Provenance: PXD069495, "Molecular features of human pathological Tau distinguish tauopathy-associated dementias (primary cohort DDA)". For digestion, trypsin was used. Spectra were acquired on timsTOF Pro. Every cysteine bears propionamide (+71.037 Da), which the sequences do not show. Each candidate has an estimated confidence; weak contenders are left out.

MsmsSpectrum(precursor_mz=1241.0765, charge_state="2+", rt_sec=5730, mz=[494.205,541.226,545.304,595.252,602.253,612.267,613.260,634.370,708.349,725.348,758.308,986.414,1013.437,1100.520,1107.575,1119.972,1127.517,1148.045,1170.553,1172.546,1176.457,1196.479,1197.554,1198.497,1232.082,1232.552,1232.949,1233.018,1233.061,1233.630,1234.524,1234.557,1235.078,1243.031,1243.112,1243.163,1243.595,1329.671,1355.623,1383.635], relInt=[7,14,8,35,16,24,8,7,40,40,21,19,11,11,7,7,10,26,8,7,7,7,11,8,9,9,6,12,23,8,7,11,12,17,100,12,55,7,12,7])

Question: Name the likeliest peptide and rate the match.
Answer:
1. ADPQEAINCLNAAIDIYTDM[Oxidation]GR - 99%

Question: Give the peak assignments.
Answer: 494.205 [y4], 541.226 [b5], 595.252 [y5], 612.267 [b6], 725.348 [b7], 758.308 [y6], 1013.437 [b9], 1148.045 [y20(2+)], 1170.553 [y10], 1232.082 [precursor-H2O(2+)], 1232.552 [precursor-NH3(2+)], 1233.061 [precursor-NH3(2+) M+1], 1355.623 [y12]

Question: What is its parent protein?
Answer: Beta-soluble NSF attachment protein (NAPB, Q9H115), residues 95 to 116.

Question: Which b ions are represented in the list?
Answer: b5, b6, b7 and b9.